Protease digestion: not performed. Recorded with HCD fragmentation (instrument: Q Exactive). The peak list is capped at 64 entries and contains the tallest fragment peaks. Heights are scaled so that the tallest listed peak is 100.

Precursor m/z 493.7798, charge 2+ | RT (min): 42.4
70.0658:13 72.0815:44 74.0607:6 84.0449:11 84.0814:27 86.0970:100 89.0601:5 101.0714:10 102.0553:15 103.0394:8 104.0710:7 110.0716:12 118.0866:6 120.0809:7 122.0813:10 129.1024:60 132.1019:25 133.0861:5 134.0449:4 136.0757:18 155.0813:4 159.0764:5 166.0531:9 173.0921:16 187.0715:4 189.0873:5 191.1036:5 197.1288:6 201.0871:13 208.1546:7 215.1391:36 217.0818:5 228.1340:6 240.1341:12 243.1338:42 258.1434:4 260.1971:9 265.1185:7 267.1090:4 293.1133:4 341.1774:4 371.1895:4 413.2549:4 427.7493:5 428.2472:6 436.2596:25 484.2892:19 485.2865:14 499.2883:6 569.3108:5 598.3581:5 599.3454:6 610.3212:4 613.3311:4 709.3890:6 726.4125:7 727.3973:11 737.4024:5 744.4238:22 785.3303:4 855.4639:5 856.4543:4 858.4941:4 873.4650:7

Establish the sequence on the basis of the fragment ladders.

In neutral form, the 2+ precursor at m/z 493.7798 has a mass of 985.545 Da.

With water plus a proton (19.018) as the starting point, the y ladder from the C-terminus reads:
y1 132.1019: +113.0841 = L/I
y? 744.4238: +612.3219 = unidentified residues
y? 873.4650: +129.0412 = E
MH+ - last y ion: 113.09 = L/I

b ladder (N-terminus first), start = proton (1.007):
b2 243.1338: +242.1265 = perhaps E + L/I, or K + N (order unknown)
b4 499.2883: +256.1545 = perhaps K + Q (order unknown)
b5 598.3581: +99.0698 = V
b6 726.4125: +128.0544 = Q
b7 855.4639: +129.0514 = E
The last b ion falls 113.08 short of MH+ minus water, which corresponds to L/I

Result: LE<256.1545>VQEL, incomplete where a mass is shown. L stands for leucine or isoleucine, which have the same mass.

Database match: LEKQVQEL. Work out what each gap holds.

The gap of 256.1545 is KQ, calculated 256.154.
The whole peptide comes to 985.544 Da, against 985.545 measured.

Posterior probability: 0.99
Peaks accounted for:
m/z 132.1019: y1
m/z 744.4238: y6
m/z 873.4650: y7
m/z 243.1338: b2
m/z 499.2883: b4
m/z 598.3581: b5
m/z 726.4125: b6
m/z 855.4639: b7
m/z 371.1895: y3-H2O
m/z 727.3973: y6-NH3
m/z 709.3890: b6-NH3
m/z 215.1391: a2
m/z 228.1340: int(QV)
m/z 240.1341: int(EK-H2O)
m/z 258.1434: int(EK)
m/z 484.2892: int(KQVQ)
m/z 72.0815: imm V
m/z 84.0449: imm E-H2O
m/z 84.0814: imm K-NH3
m/z 86.0970: imm L/I
m/z 101.0714: imm Q
m/z 102.0553: imm E